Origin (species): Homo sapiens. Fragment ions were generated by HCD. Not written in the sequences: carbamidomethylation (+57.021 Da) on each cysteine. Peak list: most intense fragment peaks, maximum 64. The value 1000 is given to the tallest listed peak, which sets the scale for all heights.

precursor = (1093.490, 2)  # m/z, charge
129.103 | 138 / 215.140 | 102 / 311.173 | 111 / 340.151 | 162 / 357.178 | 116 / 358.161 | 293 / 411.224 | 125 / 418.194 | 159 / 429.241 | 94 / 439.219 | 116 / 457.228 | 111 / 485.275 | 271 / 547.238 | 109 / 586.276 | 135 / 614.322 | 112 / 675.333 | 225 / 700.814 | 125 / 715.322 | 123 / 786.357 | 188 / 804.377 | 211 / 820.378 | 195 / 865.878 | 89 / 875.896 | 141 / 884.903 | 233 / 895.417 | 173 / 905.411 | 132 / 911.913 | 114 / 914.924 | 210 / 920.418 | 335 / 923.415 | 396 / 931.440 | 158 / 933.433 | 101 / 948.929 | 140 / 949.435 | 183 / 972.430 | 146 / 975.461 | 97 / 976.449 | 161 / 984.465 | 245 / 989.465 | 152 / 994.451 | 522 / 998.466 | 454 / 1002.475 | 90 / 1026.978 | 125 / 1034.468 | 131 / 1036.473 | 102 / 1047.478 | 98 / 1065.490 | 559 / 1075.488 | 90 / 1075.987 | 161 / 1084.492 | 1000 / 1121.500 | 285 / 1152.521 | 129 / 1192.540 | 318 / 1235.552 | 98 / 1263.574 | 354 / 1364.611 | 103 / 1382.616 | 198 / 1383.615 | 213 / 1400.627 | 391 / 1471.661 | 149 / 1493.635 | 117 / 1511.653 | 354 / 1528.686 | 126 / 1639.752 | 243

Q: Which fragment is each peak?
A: 418.194 -> y5, 547.238 -> y6 +E, 675.333 -> y7 +K, 804.377 -> y8 +E, 1034.468 -> y10 +TE, 1121.500 -> y11 +S, 1192.540 -> y12 +A, 1263.574 -> y13 +A, 1400.627 -> y14 +H, 700.814 -> y14(2+), 1471.661 -> y15 +A, 914.924 -> y18(2+) +VEE, 972.430 -> y19(2+) +D, 358.161 -> b3 +ELD, 457.228 -> b4 +V, 586.276 -> b5 +E, 715.322 -> b6 +E, 786.357 -> b7 +A, 923.415 -> b8 +H, 994.451 -> b9 +A, 1065.490 -> b10 +A, 1152.521 -> b11 +S, 1382.616 -> b13 +TE, 1511.653 -> b14 +E, 1639.752 -> b15 +K, 820.378 -> b15(2+), 884.903 -> b16(2+) +E, 920.418 -> b17(2+) +A, 948.929 -> b18(2+) +G, 998.466 -> b19(2+) +V, 1026.978 -> b20(2+) +G, 1383.615 -> y14-NH3, 340.151 -> b3-H2O, 439.219 -> b4-H2O, 905.411 -> b8-H2O, 976.449 -> b9-H2O, 1047.478 -> b10-H2O, 1235.552 -> b12-H2O, 1364.611 -> b13-H2O, 1493.635 -> b14-H2O, 875.896 -> b16-H2O(2+), 911.913 -> b17-NH3(2+), 989.465 -> b19-H2O(2+), 215.140 -> a2, 895.417 -> a8, 1084.492 -> precursor-H2O(2+), 357.178 -> EAGV internal, 949.435 -> b18(2+) isotope

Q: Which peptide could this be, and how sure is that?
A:
1) ELDVEEAHAASTEEKEAGVGN[Deamidated] (confidence 0.99)

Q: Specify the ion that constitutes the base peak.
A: Peak m/z 1084.492 -> precursor-H2O(2+): the whole peptide after loss of water.

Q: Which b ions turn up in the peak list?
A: b3, b4, b5, b6, b7, b8, b9, b10, b11, b13, b14, b15, b16, b17, b18, b19 and b20.